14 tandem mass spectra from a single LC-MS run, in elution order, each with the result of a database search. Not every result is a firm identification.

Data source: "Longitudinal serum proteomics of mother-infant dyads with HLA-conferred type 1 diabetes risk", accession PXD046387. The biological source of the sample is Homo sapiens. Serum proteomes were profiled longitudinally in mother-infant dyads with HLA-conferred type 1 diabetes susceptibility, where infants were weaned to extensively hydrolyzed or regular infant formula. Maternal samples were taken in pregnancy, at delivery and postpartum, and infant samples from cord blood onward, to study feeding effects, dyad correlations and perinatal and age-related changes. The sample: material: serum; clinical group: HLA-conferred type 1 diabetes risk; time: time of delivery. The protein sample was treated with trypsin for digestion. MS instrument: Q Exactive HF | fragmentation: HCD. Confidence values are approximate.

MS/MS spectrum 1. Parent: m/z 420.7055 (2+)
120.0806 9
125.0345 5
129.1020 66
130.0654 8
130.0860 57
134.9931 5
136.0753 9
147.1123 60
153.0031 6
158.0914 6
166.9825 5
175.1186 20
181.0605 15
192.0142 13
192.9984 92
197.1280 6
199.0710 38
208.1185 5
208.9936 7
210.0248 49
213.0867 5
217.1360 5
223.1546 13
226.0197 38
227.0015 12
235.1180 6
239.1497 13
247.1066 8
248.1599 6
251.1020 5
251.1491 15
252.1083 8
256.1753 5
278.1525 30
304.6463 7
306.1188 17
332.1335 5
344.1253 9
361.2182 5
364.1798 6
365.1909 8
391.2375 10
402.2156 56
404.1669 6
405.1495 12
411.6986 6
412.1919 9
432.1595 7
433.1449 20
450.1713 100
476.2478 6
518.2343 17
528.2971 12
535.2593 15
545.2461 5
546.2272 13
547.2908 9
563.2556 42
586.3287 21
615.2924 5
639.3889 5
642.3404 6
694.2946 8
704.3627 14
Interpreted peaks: 129.1020: y1-H2O+ | 130.0860: y1-NH3+ | 147.1123: y1+ | 181.0605: b2-H2O+ | 199.0710: b2+ | 278.1525: y2+ | 365.1909: int. NHI | 391.2375: y3+ | 411.6986: precursor-H2O++ | 412.1919: precursor-NH3++ | 432.1595: b4-H2O+ | 433.1449: b4-NH3+ | 450.1713: b4+ | 528.2971: y4+ | 535.2593: a5+ | 545.2461: b5-H2O+ | 546.2272: b5-NH3+ | 563.2556: b5+ | 642.3404: y5+ | 694.2946: b6+
Proposed sequence: TN[Ammonia-loss]NHIMK (confidence 0.70)

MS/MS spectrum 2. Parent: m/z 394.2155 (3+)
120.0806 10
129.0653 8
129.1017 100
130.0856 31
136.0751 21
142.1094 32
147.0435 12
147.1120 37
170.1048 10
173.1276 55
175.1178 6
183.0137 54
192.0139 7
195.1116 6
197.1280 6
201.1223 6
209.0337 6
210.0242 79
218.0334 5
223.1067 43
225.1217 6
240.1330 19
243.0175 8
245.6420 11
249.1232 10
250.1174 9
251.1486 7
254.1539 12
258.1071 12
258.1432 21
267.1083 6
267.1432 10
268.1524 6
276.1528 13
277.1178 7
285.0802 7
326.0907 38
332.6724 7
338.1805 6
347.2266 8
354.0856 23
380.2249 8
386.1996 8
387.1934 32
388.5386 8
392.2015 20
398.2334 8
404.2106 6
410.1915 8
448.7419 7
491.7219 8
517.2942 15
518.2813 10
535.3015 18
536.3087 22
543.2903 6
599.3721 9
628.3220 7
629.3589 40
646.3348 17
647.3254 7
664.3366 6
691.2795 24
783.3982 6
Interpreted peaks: 129.0653: a1+ | 129.1017: y1-H2O+ | 130.0856: y1-NH3+ | 147.1120: y1+ | 258.1432: y2-H2O+ | 267.1432: b2-H2O+ | 268.1524: b4++ | 276.1528: y2+ | 332.6724: b5++ | 380.2249: b3-H2O+ | 386.1996: y3-H2O+ | 388.5386: precursor-NH3+++ | 392.2015: y6++ | 398.2334: b3+ | 404.2106: y3+ | 448.7419: y7++ | 517.2942: y4+ | 535.3015: b4+ | 628.3220: y5-H2O+ | 646.3348: y5+ | 664.3366: b5+ | 783.3982: y6+
Proposed sequence: [Formyl]-QKLHELQEK (confidence 0.85)

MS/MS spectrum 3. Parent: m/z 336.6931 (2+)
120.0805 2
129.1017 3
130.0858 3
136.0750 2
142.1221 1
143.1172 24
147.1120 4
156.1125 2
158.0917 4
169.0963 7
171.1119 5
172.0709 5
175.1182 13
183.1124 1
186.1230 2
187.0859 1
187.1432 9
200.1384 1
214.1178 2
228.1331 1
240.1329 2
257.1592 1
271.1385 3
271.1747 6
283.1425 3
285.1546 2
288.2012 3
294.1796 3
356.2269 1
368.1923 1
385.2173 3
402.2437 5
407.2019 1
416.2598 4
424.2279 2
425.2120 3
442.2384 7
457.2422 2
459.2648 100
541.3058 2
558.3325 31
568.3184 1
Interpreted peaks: 129.1017: a1+ | 143.1172: int. GL-CO | 158.0917: y1-NH3+ | 171.1119: int. GL | 172.0709: int. GGG | 175.1182: y1+ | 186.1230: a2+ | 214.1178: b2+ | 228.1331: int. GGL | 271.1385: b3+ | 271.1747: y2-NH3+ | 285.1546: int. GGGL | 288.2012: y2+ | 385.2173: y4-NH3+ | 402.2437: y4+ | 442.2384: y5-NH3+ | 459.2648: y5+
Proposed sequence: [Carbamyl]-LGGGGLR (confidence 0.65)

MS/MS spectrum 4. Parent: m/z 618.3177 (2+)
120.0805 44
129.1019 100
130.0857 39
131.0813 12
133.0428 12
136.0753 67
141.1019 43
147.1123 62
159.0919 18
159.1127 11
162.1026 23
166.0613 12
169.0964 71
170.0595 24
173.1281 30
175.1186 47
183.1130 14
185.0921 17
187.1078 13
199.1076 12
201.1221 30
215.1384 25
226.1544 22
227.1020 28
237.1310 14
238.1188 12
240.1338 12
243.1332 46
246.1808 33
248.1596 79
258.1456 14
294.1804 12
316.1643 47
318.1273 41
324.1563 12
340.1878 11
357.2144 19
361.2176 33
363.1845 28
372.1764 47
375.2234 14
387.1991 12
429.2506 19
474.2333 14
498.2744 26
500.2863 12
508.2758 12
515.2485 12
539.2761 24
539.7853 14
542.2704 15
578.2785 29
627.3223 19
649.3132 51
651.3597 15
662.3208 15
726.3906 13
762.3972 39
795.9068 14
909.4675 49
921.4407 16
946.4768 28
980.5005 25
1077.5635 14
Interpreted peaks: 120.0805: imm(F) | 129.1019: y1-H2O+ | 130.0857: y1-NH3+ | 131.0813: a2+ | 147.1123: y1+ | 238.1188: b3-H2O+ | 248.1596: y2+ | 316.1643: int. PAF | 363.1845: y3+ | 429.2506: int. PAFL | 474.2333: b5+ | 500.2863: int. PAFLA | 539.2761: y10++ | 578.2785: y5+ | 649.3132: y6+ | 762.3972: y7+ | 909.4675: y8+ | 980.5005: y9+ | 1077.5635: y10+
Proposed sequence: ASPAFLASQN[Deamidated]TK (confidence 0.98)

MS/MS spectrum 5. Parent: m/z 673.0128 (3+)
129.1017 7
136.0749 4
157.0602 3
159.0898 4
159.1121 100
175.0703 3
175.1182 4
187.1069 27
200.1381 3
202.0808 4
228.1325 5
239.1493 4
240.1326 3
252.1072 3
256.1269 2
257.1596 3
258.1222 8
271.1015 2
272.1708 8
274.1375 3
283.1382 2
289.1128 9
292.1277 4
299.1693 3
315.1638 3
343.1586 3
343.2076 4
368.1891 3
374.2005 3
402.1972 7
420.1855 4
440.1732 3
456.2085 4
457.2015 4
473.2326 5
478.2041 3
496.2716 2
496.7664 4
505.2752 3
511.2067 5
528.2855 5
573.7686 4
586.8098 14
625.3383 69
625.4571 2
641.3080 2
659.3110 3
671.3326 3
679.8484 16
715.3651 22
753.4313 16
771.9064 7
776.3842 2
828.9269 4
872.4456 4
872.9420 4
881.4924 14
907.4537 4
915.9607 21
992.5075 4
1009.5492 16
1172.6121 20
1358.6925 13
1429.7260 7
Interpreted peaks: 136.0749: imm(Y) | 157.0602: int. SS-H2O | 159.0898: imm(W) | 159.1121: a2+ | 175.0703: int. SS | 175.1182: y1+ | 187.1069: b2+ | 200.1381: int. NL-CO | 202.0808: int. SN | 228.1325: int. NL | 256.1269: b3-H2O+ | 257.1596: int. QK | 258.1222: int. AW | 271.1015: int. SSN-H2O | 272.1708: y2+ | 274.1375: b3+ | 283.1382: int. PGQ | 289.1128: int. SSN | 292.1277: int. YQ | 299.1693: int. NLA | 315.1638: int. SNL | 343.1586: b4-H2O+ | 343.2076: y3+ | 402.1972: int. SSNL | 420.1855: int. YQQ | 457.2015: b5-H2O+ | 478.2041: int. WYQ | 496.7664: y9-NH3++ | 505.2752: y9++ | 528.2855: y5+ | 586.8098: y10++ | 625.3383: y6+ | 671.3326: y11-NH3++ | 679.8484: y11++ | 715.3651: y12++ | 753.4313: y7+ | 771.9064: y13++ | 828.9269: y14++ | 872.4456: y15++ | 872.9420: y15++ 13C | 881.4924: y8+ | 907.4537: y16-NH3++ | 915.9607: y16++ | 1009.5492: y9+ | 1172.6121: y10+ | 1358.6925: y11+ | 1429.7260: y12+
Proposed sequence: SVSSNLAWYQQKPGQAPR (confidence 0.99)

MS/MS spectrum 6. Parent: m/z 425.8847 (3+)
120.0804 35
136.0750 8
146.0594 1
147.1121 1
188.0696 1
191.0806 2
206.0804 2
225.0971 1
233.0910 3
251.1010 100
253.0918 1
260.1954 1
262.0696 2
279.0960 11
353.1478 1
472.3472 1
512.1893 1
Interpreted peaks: 136.0750: imm(Y) | 147.1121: y1+ | 225.0971: a2+ | 253.0918: b2+ | 260.1954: y2+ | 472.3472: y4+ | 512.1893: b4+
Proposed sequence: N[Deamidated]HMQYEIVIK (confidence 0.85)

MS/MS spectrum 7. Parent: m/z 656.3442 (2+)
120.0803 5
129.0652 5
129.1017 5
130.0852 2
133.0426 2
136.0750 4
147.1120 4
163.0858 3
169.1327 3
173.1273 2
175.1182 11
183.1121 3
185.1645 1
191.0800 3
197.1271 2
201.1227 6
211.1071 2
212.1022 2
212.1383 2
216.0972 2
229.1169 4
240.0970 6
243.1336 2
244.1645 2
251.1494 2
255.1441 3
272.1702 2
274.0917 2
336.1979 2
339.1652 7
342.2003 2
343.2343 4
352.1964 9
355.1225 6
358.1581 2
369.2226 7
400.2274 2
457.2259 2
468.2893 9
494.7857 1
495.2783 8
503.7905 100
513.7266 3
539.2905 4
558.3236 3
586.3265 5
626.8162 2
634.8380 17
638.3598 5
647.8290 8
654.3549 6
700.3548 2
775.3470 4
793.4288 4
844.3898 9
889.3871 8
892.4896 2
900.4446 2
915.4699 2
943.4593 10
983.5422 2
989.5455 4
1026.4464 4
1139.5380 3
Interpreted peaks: 120.0803: imm(F) | 163.0858: a1+ | 169.1327: int. PV-CO | 175.1182: y1+ | 191.0800: b1+ | 197.1271: int. PV | 201.1227: int. EV-CO | 211.1071: int. EV-H2O | 229.1169: int. EV | 255.1441: y2-NH3+ | 272.1702: y2+ | 352.1964: y3-NH3+ | 369.2226: y3+ | 468.2893: y4+ | 494.7857: y9-H2O++ | 495.2783: y9-NH3++ | 503.7905: y9++ | 539.2905: int. PVRGE | 638.3598: int. PVRGEV | 647.8290: precursor-NH3++ | 654.3549: y6+ | 793.4288: y7-NH3+ | 844.3898: b7+ | 892.4896: y8-NH3+ | 943.4593: b8+ | 989.5455: y9-NH3+
Proposed sequence: [Carbamyl]-FDPVRGEVPPR (confidence 0.85)

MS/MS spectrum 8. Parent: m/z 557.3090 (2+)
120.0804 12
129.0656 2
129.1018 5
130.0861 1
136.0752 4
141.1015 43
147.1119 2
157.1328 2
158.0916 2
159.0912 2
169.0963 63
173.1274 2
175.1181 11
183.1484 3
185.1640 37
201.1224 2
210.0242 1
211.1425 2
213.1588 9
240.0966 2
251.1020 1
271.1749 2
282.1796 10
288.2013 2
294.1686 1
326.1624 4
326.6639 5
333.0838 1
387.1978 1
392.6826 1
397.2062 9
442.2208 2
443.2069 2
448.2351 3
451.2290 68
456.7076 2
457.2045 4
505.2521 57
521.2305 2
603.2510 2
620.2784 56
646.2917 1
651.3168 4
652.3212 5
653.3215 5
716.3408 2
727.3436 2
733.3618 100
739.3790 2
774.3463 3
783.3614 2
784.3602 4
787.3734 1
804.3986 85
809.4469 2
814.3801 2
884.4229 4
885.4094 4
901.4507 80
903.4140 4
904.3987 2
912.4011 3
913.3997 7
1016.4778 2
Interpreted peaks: 141.1015: int. PA-CO | 158.0916: y1-NH3+ | 169.0963: int. PA | 175.1181: y1+ | 185.1640: a2+ | 213.1588: b2+ | 271.1749: y2-NH3+ | 282.1796: int. PAL | 288.2013: y2+ | 333.0838: int. DGC[Carbamidomethyl] | 397.2062: int. PALD | 442.2208: y8-H2O++ | 448.2351: y3+ | 451.2290: y8++ | 505.2521: y4+ | 603.2510: y5-NH3+ | 620.2784: y5+ | 716.3408: y6-NH3+ | 733.3618: y6+ | 787.3734: y7-NH3+ | 804.3986: y7+ | 884.4229: y8-NH3+ | 901.4507: y8+
Proposed sequence: LVPALDGC[Carbamidomethyl]LR (confidence 0.99)

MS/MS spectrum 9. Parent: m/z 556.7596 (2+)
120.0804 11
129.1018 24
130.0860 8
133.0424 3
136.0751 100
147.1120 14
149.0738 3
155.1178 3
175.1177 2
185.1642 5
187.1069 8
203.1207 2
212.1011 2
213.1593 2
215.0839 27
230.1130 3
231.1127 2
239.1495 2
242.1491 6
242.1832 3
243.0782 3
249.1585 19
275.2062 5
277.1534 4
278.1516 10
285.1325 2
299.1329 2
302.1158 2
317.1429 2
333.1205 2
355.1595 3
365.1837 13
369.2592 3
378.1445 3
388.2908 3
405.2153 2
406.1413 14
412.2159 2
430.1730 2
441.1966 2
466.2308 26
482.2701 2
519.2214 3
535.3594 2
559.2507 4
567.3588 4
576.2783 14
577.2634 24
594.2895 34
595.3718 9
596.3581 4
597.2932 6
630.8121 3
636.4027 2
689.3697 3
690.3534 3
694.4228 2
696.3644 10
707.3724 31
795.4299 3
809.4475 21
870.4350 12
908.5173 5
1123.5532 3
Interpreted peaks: 129.1018: y1-H2O+ | 130.0860: y1-NH3+ | 136.0751: imm(Y) | 147.1120: y1+ | 212.1011: int. QT-H2O | 215.0839: a2+ | 230.1130: int. QT | 242.1491: int. LQ | 243.0782: b2+ | 249.1585: int. YL-CO | 277.1534: int. YL | 278.1516: y2+ | 299.1329: int. QTS-H2O | 317.1429: int. QTS | 365.1837: y3+ | 378.1445: a3+ | 406.1413: b3+ | 466.2308: y4+ | 519.2214: b4+ | 576.2783: y5-H2O+ | 577.2634: y5-NH3+ | 594.2895: y5+ | 707.3724: y6+ | 870.4350: y7+
Proposed sequence: C[Pyro-carbamidomethyl]VYLQTSMK (confidence 0.75)

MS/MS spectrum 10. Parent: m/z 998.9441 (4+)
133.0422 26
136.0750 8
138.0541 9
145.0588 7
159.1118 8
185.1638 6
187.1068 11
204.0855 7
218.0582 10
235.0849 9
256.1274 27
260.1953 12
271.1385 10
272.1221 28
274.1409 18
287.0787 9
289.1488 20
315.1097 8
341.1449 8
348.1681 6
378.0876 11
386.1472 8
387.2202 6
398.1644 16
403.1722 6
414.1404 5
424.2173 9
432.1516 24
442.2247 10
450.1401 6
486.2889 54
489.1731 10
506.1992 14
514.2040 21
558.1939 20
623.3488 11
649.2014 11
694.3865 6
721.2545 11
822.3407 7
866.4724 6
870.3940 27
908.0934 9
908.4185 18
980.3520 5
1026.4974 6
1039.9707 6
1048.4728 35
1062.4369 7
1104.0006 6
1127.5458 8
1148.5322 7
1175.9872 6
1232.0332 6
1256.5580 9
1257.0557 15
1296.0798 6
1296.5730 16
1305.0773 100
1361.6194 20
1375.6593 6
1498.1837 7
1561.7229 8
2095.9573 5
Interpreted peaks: 133.0422: imm(C(cam)) | 136.0750: imm(Y) | 159.1118: int. SV-CO | 187.1068: int. SV | 218.0582: int. C[Carbamidomethyl]G | 260.1953: y2+ | 272.1221: b2+ | 315.1097: int. PGC[Carbamidomethyl] | 378.0876: int. C[Carbamidomethyl]GC[Carbamidomethyl] | 386.1472: int. PGC[Carbamidomethyl]A | 387.2202: int. SSVL | 414.1404: b3-H2O+ | 432.1516: b3+ | 486.2889: y4+ | 489.1731: b4+ | 514.2040: int. PGC[Carbamidomethyl]AQ | 623.3488: y5+ | 649.2014: b5+ | 694.3865: y6+ | 866.4724: y8+ | 870.3940: y23+++ | 980.3520: b8-H2O+ | 1026.4974: y9+ | 1039.9707: y18-NH3++ | 1048.4728: y18++ | 1104.0006: y19-NH3++ | 1127.5458: y10+ | 1256.5580: y22++ | 1257.0557: y22++ 13C | 1296.0798: y23-H2O++ | 1296.5730: y23-NH3++ | 1305.0773: y23++ | 1361.6194: y24++ | 1375.6593: y12+ | 1498.1837: y27++ | 1561.7229: y14+ | 2095.9573: y18+
Proposed sequence: [Carbamyl]-DLC[Carbamidomethyl]GC[Carbamidomethyl]YSVSSVLPGC[Carbamidomethyl]AQPWNHGETFTC[Carbamidomethyl]TAAHPELK (confidence 0.85)

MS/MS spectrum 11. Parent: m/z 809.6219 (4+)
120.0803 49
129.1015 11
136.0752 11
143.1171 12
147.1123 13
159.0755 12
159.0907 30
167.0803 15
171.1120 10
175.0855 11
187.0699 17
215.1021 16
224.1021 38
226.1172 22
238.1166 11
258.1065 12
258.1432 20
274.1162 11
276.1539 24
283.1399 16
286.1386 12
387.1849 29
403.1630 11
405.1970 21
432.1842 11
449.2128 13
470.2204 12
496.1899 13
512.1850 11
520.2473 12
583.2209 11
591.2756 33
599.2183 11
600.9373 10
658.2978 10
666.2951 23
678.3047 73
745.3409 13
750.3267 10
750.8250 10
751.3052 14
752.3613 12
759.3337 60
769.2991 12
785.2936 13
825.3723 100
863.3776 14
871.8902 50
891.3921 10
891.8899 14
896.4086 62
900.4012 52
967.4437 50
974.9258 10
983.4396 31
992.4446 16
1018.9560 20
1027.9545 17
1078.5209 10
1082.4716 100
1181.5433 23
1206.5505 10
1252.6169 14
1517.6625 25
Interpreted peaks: 120.0803: imm(F) | 129.1015: y1-H2O+ | 143.1171: int. AV-CO | 147.1123: y1+ | 159.0755: int. SA | 159.0907: imm(W) | 171.1120: int. AV | 187.0699: int. DA | 215.1021: int. VD | 226.1172: int. PQ | 258.1065: int. DAA | 258.1432: y2-H2O+ | 274.1162: int. SW | 276.1539: y2+ | 283.1399: int. PQG | 286.1386: int. AVD | 387.1849: y3-H2O+ | 405.1970: y3+ | 470.2204: int. PSAVD | 496.1899: b4+ | 583.2209: b5+ | 591.2756: y4+ | 666.2951: b11++ | 678.3047: y5+ | 750.3267: b12-H2O++ | 750.8250: b12-NH3++ | 759.3337: b12++ | 785.2936: b6+ | 825.3723: y6+ | 863.3776: b14-NH3++ | 871.8902: b14++ | 891.3921: b15-H2O++ | 891.8899: b15-NH3++ | 896.4086: y7+ | 900.4012: b15++ | 967.4437: y8+ | 983.4396: b17-H2O++ | 992.4446: b17++ | 1018.9560: b18-H2O++ | 1027.9545: b18++ | 1082.4716: y9+ | 1181.5433: y10+ | 1517.6625: b12+
Proposed sequence: DGWHSW[Oxidation]PIAHQWPQGPSAVDAAFSWEEK (confidence 0.30); or DGW[Oxidation]HSWPIAHQWPQGPSAVDAAFSWEEK (confidence 0.25); or DGWHSWPIAHQW[Oxidation]PQGPSAVDAAFSWEEK (confidence 0.05)
The site of the modification is ambiguous.

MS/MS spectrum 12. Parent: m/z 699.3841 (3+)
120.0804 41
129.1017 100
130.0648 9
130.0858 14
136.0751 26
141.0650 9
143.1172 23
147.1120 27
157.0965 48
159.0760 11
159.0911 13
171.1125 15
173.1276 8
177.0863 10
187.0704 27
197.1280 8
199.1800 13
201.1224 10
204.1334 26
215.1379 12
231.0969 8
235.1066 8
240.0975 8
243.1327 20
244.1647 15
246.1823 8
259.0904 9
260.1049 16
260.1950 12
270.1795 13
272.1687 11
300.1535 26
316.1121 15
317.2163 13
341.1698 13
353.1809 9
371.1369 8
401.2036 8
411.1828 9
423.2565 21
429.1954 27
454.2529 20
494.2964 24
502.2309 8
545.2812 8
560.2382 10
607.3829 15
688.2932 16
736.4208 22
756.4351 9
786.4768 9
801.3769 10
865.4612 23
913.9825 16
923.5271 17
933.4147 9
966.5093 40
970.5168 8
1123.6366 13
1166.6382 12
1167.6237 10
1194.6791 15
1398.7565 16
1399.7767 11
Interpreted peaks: 120.0804: imm(F) | 129.1017: a1+ | 130.0858: y1-NH3+ | 147.1120: y1+ | 157.0965: b1+ | 204.1334: y2+ | 270.1795: b2+ | 300.1535: int. LGE | 316.1121: int. GEE | 317.2163: y3+ | 429.1954: int. LGEE | 756.4351: y14++ | 786.4768: y7+ | 913.9825: y17++ | 923.5271: y8+ | 966.5093: b18-H2O++ | 970.5168: y18++ | 1123.6366: y10+ | 1194.6791: y11+ | 1398.7565: y13+
Proposed sequence: [Carbamyl]-ILGEELGFASLHDLQLLGK (confidence 0.85)

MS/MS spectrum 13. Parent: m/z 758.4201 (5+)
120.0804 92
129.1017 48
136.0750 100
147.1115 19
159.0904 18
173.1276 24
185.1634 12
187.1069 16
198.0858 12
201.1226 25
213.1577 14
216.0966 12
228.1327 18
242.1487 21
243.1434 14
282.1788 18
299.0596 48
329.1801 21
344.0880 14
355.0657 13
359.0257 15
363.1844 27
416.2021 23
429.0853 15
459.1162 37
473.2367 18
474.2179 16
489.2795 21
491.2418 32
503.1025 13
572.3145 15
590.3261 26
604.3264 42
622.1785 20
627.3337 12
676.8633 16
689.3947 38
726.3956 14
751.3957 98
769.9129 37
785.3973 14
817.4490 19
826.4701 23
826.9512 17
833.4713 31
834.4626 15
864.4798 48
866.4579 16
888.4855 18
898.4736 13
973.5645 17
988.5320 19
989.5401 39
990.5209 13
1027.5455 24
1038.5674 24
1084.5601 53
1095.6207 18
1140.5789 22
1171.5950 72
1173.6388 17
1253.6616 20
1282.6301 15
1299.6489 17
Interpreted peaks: 120.0804: imm(F) | 129.1017: y1-H2O+ | 136.0750: imm(Y) | 147.1115: y1+ | 173.1276: int. VT-CO | 185.1634: int. VL-CO | 187.1069: int. VS | 198.0858: int. QS-H2O | 201.1226: int. VT | 213.1577: int. VL | 216.0966: int. QS | 228.1327: int. VQ | 242.1487: int. LQ | 243.1434: b2+ | 329.1801: int. TVQ | 363.1844: y3+ | 473.2367: y4-H2O+ | 474.2179: y4-NH3+ | 489.2795: b4+ | 491.2418: y4+ | 572.3145: b5-H2O+ | 590.3261: b5+ | 604.3264: y5+ | 689.3947: b6+ | 751.3957: y6+ | 817.4490: b7+ | 864.4798: y7+ | 866.4579: b16-H2O++ | 888.4855: b8+ | 989.5401: b9+ | 1027.5455: y8+ | 1038.5674: b19++ | 1084.5601: y9+ | 1171.5950: y10+ | 1282.6301: y11-NH3+ | 1299.6489: y11+
Proposed sequence: NKFVTVQATFGTQVVEKVVLVSLQSGYLFIQTDK with an M+1 precursor (confidence 0.99)

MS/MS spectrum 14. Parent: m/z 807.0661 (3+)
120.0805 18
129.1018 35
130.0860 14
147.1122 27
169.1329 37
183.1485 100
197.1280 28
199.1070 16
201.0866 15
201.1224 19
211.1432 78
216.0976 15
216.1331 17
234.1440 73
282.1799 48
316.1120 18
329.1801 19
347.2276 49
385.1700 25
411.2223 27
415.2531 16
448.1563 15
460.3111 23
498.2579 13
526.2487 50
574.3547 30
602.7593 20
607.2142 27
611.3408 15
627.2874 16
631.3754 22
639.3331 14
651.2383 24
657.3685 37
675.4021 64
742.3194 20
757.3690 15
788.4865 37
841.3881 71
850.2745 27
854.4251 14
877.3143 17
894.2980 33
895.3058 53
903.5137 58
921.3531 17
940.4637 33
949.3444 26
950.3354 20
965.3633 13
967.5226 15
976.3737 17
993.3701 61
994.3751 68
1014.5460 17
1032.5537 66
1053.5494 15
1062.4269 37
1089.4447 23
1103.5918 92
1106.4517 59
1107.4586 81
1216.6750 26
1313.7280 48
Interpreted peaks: 129.1018: y1-H2O+ | 130.0860: y1-NH3+ | 147.1122: y1+ | 169.1329: a2+ | 183.1485: int. LP-CO | 197.1280: b2+ | 199.1070: int. PT | 201.0866: int. AE | 201.1224: int. LS | 211.1432: int. LP | 216.0976: int. TN | 216.1331: y2-H2O+ | 234.1440: y2+ | 282.1799: int. PLA | 316.1120: int. AED | 329.1801: int. ITN | 347.2276: y3+ | 385.1700: int. PTAD | 411.2223: int. PLAE | 460.3111: y4+ | 498.2579: int. PTADL | 526.2487: int. PLAED | 574.3547: y5+ | 639.3331: int. PLAEDI | 657.3685: y12++ | 675.4021: y6+ | 788.4865: y7+ | 894.2980: b8+ | 903.5137: y8+ | 993.3701: b9+ | 994.3751: b9+ 13C | 1014.5460: y9-H2O+ | 1032.5537: y9+ | 1103.5918: y10+ | 1106.4517: b10+ | 1107.4586: b10+ 13C | 1216.6750: y11+ | 1313.7280: y12+
Proposed sequence: VPTADLEDVLPLAEDITNILSK and an iron(III) ion in place of three protons (+52.911 Da), position not fixed by the fragments (confidence 0.90)